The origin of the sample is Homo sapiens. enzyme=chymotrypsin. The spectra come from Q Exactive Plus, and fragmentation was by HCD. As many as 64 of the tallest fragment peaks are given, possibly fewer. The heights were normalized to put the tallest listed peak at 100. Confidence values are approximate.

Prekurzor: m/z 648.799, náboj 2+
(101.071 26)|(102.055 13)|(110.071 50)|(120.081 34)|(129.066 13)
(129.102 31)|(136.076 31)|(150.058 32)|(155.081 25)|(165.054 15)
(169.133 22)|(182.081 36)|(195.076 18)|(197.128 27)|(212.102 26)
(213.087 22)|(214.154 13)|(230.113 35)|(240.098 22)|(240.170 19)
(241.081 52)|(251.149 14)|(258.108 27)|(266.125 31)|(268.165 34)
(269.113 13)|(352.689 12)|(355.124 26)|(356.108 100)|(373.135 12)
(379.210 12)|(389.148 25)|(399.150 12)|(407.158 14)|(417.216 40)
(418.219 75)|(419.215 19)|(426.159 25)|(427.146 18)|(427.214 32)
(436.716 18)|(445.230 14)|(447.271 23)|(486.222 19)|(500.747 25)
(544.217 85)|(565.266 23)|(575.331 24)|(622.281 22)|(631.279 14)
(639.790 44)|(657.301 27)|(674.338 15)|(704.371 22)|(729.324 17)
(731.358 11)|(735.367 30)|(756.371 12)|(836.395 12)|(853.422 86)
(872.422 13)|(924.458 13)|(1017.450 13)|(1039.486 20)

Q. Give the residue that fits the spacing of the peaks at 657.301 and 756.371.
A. A residue mass of 99.068, that of valine (V), matches the observed gap of 99.070.

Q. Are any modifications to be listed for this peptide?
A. Negative.

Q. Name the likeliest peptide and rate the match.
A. QEDAPVIHQEM (prob. 99%)

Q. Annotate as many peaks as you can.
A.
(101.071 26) [a(1)]|(102.055 13) [imm. E]|(110.071 50) [imm. H]|(120.081 34) [unassigned]|(129.066 13) [unassigned]
(129.102 31) [unassigned]|(136.076 31) [unassigned]|(150.058 32) [y(1)]|(155.081 25) [unassigned]|(165.054 15) [unassigned]
(169.133 22) [PV-CO internal]|(182.081 36) [unassigned]|(195.076 18) [unassigned]|(197.128 27) [PV internal]|(212.102 26) [unassigned]
(213.087 22) [unassigned]|(214.154 13) [unassigned]|(230.113 35) [a(2)]|(240.098 22) [b(2)-H2O]|(240.170 19) [unassigned]
(241.081 52) [b(2)-NH3]|(251.149 14) [IH internal]|(258.108 27) [b(2)]|(266.125 31) [HQ internal]|(268.165 34) [APV internal]
(269.113 13) [unassigned]|(352.689 12) [unassigned]|(355.124 26) [b(3)-H2O]|(356.108 100) [b(3)-NH3]|(373.135 12) [b(3)]
(379.210 12) [IHQ internal]|(389.148 25) [y(3)-H2O]|(399.150 12) [unassigned]|(407.158 14) [y(3)]|(417.216 40) [unassigned]
(418.219 75) [unassigned]|(419.215 19) [unassigned]|(426.159 25) [b(4)-H2O]|(427.146 18) [b(4)-NH3]|(427.214 32) [y(7)^2+]
(436.716 18) [b(8)-H2O^2+]|(445.230 14) [unassigned]|(447.271 23) [PVIH internal]|(486.222 19) [unassigned]|(500.747 25) [b(9)-H2O^2+]
(544.217 85) [y(4)]|(565.266 23) [b(10)-H2O^2+]|(575.331 24) [PVIHQ internal]|(622.281 22) [b(6)-H2O]|(631.279 14) [unassigned]
(639.790 44) [prec-H2O^2+]|(657.301 27) [y(5)]|(674.338 15) [unassigned]|(704.371 22) [PVIHQE internal]|(729.324 17) [unassigned]
(731.358 11) [unassigned]|(735.367 30) [b(7)-H2O]|(756.371 12) [y(6)]|(836.395 12) [y(7)-NH3]|(853.422 86) [y(7)]
(872.422 13) [b(8)-H2O]|(924.458 13) [y(8)]|(1017.450 13) [unassigned]|(1039.486 20) [y(9)]

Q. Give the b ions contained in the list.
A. b2 and b3.

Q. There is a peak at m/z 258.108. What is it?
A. m/z 258.108 is assigned as b(2), that is, the first 2 residues (QE), charge 1+.